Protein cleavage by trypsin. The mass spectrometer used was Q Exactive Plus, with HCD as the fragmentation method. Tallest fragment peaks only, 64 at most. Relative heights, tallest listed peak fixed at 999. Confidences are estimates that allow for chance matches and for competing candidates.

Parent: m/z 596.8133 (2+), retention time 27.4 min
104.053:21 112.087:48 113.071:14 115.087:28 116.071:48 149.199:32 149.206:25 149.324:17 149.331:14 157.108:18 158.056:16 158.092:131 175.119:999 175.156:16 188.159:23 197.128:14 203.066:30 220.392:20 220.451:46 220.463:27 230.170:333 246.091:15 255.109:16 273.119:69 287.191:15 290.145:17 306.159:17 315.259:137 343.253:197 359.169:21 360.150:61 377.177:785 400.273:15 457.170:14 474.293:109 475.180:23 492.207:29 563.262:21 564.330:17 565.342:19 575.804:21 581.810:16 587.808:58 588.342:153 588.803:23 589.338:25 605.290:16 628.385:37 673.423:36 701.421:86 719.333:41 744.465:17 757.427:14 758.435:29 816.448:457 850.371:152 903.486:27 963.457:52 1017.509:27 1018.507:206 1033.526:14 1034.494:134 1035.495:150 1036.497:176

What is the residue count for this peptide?
Residue count: 8.

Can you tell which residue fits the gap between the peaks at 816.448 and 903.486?
The separation is 87.038, consistent with serine (S) at residue mass 87.032.

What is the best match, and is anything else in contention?
[TMT6plex]-IMNIDSDR (confidence 99%)

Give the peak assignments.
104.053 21 imm. M
112.087 48 imm. R-NH3
113.071 14 unassigned
115.087 28 unassigned
116.071 48 unassigned
149.199 32 unassigned
149.206 25 unassigned
149.324 17 unassigned
149.331 14 unassigned
157.108 18 y1-H2O
158.056 16 unassigned
158.092 131 y1-NH3
175.119 999 y1
175.156 16 unassigned
188.159 23 unassigned
197.128 14 unassigned
203.066 30 int DS
220.392 20 unassigned
220.451 46 unassigned
220.463 27 unassigned
230.170 333 whole tag
246.091 15 int MN
255.109 16 unassigned
273.119 69 y2-NH3
287.191 15 unassigned
290.145 17 y2
306.159 17 unassigned
315.259 137 a1
343.253 197 b1
359.169 21 y3-H2O
360.150 61 y3-NH3
377.177 785 y3
400.273 15 unassigned
457.170 14 unassigned
474.293 109 b2
475.180 23 y4-NH3
492.207 29 y4
563.262 21 unassigned
564.330 17 unassigned
565.342 19 unassigned
575.804 21 unassigned
581.810 16 unassigned
587.808 58 prec-H2O++
588.342 153 b3
588.803 23 unassigned
589.338 25 unassigned
605.290 16 y5
628.385 37 unassigned
673.423 36 a4
701.421 86 b4
719.333 41 y6
744.465 17 unassigned
757.427 14 unassigned
758.435 29 unassigned
816.448 457 b5
850.371 152 y7
903.486 27 b6
963.457 52 unassigned
1017.509 27 unassigned
1018.507 206 b7
1033.526 14 unassigned
1034.494 134 unassigned
1035.495 150 unassigned
1036.497 176 unassigned

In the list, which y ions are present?
y1, y2, y3, y4, y5, y6 and y7.